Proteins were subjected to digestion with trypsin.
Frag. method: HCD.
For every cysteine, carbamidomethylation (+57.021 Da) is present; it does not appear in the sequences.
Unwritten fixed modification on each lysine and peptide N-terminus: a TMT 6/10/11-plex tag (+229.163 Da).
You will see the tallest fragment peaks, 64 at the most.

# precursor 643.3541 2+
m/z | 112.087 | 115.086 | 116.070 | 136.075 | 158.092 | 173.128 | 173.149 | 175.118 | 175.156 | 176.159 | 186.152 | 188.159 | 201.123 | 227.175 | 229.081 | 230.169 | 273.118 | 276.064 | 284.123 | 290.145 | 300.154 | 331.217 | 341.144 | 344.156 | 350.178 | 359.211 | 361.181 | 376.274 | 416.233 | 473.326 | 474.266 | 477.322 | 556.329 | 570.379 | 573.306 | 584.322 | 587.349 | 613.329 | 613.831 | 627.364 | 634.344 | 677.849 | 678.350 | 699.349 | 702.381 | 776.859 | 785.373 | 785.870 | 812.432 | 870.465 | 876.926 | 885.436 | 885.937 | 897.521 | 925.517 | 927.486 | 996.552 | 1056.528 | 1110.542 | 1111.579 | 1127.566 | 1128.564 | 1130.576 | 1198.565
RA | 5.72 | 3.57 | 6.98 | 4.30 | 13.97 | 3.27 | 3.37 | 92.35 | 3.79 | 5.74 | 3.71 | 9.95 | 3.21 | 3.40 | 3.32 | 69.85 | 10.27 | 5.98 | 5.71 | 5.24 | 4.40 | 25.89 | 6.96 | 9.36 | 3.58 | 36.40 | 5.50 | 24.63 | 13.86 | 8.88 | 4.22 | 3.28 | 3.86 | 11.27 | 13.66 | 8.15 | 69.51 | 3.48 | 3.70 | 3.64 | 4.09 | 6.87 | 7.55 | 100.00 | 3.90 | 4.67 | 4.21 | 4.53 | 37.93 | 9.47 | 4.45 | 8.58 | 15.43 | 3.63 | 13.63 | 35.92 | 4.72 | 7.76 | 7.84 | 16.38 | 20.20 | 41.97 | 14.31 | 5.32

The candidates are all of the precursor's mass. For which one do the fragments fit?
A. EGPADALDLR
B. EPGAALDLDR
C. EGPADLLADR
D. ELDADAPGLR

Result: C, EGPADLLADR.

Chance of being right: 99%
Matched peaks: 112.087 [immonium R-NH3] | 158.092 [y1-NH3] | 175.118 [y1] | 227.175 [LL internal] | 230.169 [whole tag] | 273.118 [y2-NH3] | 284.123 [PAD internal] | 290.145 [y2] | 300.154 [ADL internal] | 331.217 [a1] | 341.144 [GPAD internal] | 344.156 [y3-NH3] | 359.211 [b1] | 361.181 [y3] | 416.233 [b2] | 474.266 [y4] | 556.329 [a4] | 584.322 [b4] | 587.349 [y5] | 634.344 [p-H2O 2+] | 699.349 [b5] | 702.381 [y6] | 812.432 [b6] | 870.465 [y8] | 897.521 [a7] | 925.517 [b7] | 927.486 [y9] | 996.552 [b8] | 1111.579 [b9]